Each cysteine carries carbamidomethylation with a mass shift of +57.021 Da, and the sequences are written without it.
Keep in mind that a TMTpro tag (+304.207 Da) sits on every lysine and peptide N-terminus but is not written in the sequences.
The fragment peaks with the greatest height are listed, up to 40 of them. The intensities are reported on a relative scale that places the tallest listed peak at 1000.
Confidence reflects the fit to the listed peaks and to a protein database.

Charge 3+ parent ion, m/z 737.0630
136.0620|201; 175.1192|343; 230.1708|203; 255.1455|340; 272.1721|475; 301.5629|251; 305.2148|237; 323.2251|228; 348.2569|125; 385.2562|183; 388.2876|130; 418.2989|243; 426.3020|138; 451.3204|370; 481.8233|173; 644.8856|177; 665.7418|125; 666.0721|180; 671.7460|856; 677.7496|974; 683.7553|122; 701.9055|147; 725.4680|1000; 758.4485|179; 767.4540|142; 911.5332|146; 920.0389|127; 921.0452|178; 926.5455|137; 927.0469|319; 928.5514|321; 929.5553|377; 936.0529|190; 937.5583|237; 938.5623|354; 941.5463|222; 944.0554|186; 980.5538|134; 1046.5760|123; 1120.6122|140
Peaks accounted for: 175.1192 [y1 +R] | 272.1721 [y2 +P] | 385.2562 [y3 +L] | 725.4680 [y6 +NLI] | 911.5332 [y8 +AD] | 255.1455 [y2-NH3] | 980.5538 [y9-H3PO4] | 481.8233 [b3-H3PO4++] | 305.2148 [intact tag]
ID: KRS[Phospho]AS[Phospho]ADNLILPR
Certainty: very strong
Competing matches: none close
Molecular formula: C77[13C]14H161N23[15N]4O31P2; Calculated monoisotopic mass: 2208.1678 Da; Matched intensity: 28%; Protein: Cyclin-Y (Ccny, Q8BGU5); Protein positions: 322-334; Organism: Mus musculus; Neutral mass: 2208.167 Da

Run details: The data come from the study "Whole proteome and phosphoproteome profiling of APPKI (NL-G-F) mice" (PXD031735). Source organism: Mus musculus. Experimental condition: material: brain. Cleaved with trypsin. Peptides were fragmented with HCD and the spectra were recorded on Q Exactive HF.